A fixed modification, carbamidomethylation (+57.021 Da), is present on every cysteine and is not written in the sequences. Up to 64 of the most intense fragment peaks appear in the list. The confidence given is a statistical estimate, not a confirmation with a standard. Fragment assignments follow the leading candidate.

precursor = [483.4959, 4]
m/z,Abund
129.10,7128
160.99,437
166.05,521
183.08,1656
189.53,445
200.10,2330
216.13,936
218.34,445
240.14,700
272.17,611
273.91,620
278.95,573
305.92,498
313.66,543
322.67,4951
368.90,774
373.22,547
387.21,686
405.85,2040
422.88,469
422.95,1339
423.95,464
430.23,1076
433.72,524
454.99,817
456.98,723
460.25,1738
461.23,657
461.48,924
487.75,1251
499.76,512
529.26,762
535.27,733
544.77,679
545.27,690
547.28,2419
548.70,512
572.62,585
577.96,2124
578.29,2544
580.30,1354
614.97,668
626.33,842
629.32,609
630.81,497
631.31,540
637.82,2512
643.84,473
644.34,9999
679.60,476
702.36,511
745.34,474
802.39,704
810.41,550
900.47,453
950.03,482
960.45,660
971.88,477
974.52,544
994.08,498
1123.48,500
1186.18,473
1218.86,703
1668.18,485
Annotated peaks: y6 at 644.34; y6++ at 322.67; y16+++ M+1 at 578.29; y12++ at 637.82; y5 at 547.28; b2 at 200.10; y16+++ at 577.96; y4 at 460.25; b2-NH3 at 183.08; y11++ at 580.30; y9++ at 487.75; y8++ at 430.23; internal-KS at 216.13; y6-H2O at 626.33; y15+++ at 535.27; y15++ at 802.39; y2 at 272.17; y3 at 373.22; y6-H2O++ at 313.66; y16++++ at 433.72
Candidate sequences:
* AQKSNQN(+0.98)GKDSKPSSTPR (very strong, 98%)
PTMs: deamidation on N7; Elemental formula: C77H131N27O31; Theoretical neutral mass: 1929.9504 Da; Matched intensity: 54%; Protein match: Nucleophosmin (NPM1, P06748); Residues: 204-221; Observed mass: 1929.954 Da

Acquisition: Sample origin: Homo sapiens. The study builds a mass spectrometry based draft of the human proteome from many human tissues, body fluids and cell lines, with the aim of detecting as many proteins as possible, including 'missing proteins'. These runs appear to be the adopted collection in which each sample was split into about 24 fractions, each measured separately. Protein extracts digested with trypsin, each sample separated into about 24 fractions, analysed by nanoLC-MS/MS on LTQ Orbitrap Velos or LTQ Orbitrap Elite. Fragmentation mode: HCD.